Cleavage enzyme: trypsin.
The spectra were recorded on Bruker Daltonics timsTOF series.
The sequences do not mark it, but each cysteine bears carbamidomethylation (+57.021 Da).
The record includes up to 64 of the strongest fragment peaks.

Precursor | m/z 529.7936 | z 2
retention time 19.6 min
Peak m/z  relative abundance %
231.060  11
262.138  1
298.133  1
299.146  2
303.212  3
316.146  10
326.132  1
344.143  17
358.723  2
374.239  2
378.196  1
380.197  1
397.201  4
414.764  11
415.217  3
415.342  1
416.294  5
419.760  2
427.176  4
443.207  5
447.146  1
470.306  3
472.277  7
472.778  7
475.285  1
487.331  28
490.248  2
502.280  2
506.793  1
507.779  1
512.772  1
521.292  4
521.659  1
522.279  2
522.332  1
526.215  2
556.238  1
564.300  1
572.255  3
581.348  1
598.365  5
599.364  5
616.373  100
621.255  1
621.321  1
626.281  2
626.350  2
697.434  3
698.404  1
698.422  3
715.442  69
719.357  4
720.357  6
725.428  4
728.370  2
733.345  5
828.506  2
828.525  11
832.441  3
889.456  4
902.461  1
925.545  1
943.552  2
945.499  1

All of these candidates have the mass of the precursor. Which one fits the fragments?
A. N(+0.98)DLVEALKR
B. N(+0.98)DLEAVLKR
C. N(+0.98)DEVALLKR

Option A. b and y ions that find a matching peak: 13 for A, 9 for B and 7 for C.

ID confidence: 99%
Ions assigned:
616.373  y5
715.442  y6
487.331  y4
344.143  b3
414.764  y7 2+
231.060  b2
828.525  y7
316.146  a3
472.778  y8 2+ iso1
472.277  y8 2+
443.207  b4
598.365  y5-H2O
416.294  y3
470.306  y4-NH3
572.255  b5
415.217  a4
697.434  y6-H2O
303.212  y2
943.552  y8
326.132  b3-H2O
925.545  y8-H2O